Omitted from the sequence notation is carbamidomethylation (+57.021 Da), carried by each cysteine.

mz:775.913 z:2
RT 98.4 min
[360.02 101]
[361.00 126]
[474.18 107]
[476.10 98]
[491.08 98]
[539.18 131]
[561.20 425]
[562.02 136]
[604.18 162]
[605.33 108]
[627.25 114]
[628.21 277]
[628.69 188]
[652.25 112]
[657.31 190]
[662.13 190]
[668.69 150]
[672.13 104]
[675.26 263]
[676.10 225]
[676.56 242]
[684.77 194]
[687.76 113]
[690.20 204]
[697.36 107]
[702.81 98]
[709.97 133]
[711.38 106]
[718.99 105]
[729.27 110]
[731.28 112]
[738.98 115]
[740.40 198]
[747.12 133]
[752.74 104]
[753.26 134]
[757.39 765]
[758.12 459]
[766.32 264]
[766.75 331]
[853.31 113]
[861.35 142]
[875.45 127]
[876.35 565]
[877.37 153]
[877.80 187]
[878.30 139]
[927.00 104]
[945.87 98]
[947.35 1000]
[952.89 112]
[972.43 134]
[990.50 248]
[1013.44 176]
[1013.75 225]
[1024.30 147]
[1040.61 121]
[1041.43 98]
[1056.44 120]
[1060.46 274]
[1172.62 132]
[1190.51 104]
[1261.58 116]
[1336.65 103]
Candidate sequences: {"LTYLIAWESLADR": 0.99}
Mods: none
Formula: C72H111N17O21
Bonds covered: 9 of 12
Stretches of unproven order: L1-T2, Y3-L4, D12-R13
Assigned peaks: 360.02 [b3-H2O]; 361.00 [y3]; 474.18 [y4]; 491.08 [b4]; 561.20 [y5]; 562.02 [y5 isotope]; 604.18 [b5]; 657.31 [b6-H2O]; 675.26 [b6]; 690.20 [y6]; 766.75 [parent-H2O 2+]; 861.35 [b7]; 876.35 [y7]; 877.37 [y7 isotope]; 947.35 [y8]; 972.43 [b8-H2O]; 990.50 [b8]; 1060.46 [y9]; 1172.62 [b10-H2O]; 1190.51 [b10]; 1261.58 [b11]; 1336.65 [y11]

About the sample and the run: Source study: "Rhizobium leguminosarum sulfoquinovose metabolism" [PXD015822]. Taxon: Rhizobium cf. leguminosarum. Recorded for this sample: material: whole cell lysate; treatment: sulfoquinovose. Enzymatic digestion was performed using trypsin. Acquisition: CID on LTQ Orbitrap Elite. Fragments were measured at unit resolution, so match them within 0.5 m/z.